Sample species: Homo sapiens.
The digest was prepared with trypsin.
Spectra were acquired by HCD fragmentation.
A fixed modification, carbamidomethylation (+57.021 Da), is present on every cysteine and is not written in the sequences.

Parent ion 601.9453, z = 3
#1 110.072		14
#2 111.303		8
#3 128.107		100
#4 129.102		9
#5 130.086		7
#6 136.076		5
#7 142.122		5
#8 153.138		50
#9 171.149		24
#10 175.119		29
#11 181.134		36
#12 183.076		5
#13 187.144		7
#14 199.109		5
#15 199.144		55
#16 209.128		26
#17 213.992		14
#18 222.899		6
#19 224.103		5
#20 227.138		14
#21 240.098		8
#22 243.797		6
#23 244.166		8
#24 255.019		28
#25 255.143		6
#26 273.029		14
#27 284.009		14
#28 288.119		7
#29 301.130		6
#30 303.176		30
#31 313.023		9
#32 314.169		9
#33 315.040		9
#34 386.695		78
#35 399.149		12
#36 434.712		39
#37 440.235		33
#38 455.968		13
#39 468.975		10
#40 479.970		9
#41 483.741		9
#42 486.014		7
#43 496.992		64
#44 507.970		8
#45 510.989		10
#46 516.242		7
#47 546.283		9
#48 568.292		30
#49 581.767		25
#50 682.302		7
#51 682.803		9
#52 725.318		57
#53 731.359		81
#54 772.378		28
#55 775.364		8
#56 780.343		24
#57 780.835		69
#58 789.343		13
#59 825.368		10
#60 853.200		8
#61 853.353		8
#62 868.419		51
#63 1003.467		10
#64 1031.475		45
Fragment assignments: 175.119 (y1), 303.176 (y2), 440.235 (y3), 568.292 (y4), 731.359 (y5), 868.419 (y6), 434.712 (y6 2+), 1031.475 (y7), 516.242 (y7 2+), 581.767 (y8 2+), 725.318 (y11 2+), 789.343 (y12 2+), 227.138 (b2), 682.803 (b11 2+), 780.343 (y12-H2O 2+), 780.835 (y12-NH3 2+), 209.128 (b2-H2O), 128.107 (a1), 199.144 (a2), 288.119 (internal SAE), 301.130 (internal YH), 110.072 (immonium H), 136.076 (immonium Y)
Putative peptide: [+42.0106]-LAQSAEMYHYQHQR
How sure: almost certain
Formula: C78H114N24O24S | Theoretical neutral mass: 1802.8159 Da | Precursor mass error: -1.0 ppm | Intensity explained: 56% | Bond coverage: 10 of 13 | Order not shown by the fragments: L1-A2, S4-E6